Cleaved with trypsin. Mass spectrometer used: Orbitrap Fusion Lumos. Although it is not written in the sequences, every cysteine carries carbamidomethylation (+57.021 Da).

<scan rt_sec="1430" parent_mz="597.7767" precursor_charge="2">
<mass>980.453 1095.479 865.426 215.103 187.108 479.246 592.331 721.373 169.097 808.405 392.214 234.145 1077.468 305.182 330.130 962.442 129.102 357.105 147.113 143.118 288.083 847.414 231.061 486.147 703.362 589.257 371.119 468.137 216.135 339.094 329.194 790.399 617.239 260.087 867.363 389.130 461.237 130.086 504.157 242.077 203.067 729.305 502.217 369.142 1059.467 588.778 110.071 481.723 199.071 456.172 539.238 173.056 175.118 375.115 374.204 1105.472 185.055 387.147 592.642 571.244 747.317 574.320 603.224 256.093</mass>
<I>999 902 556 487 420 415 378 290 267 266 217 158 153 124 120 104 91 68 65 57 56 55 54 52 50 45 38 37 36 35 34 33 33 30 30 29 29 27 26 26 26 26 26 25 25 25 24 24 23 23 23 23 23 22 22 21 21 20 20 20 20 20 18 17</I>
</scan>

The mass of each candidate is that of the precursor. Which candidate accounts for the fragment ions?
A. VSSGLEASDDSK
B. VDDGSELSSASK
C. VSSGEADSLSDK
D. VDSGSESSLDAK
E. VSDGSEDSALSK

Option: B; peptide: VDDGSELSSASK.

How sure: firm
Annotated peaks:
y10 980.453
y11 1095.479
y9 865.426
b2 215.103
a2 187.108
y5 479.246
y6 592.331
y7 721.373
y8 808.405
y4 392.214
y2 234.145
y11-H2O 1077.468
y3 305.182
b3 330.130
y10-H2O 962.442
y1-H2O 129.102
y1 147.113
internal-DDG 288.083
y9-H2O 847.414
internal-DD 231.061
y7-H2O 703.362
y2-H2O 216.135
y8-H2O 790.399
internal-DGS 260.087
internal-DGSE 389.130
y5-H2O 461.237
y1-NH3 130.086
internal-DGS-H2O 242.077
internal-DD-CO 203.067
b4-H2O 369.142
precursor-H2O++ 588.778
y10-H2O++ 481.723
b5-H2O 456.172
y11-H2O++ 539.238
internal-DG 173.056
internal-DDGS 375.115
y4-H2O 374.204
b4 387.147
y6-H2O 574.320
b6 603.224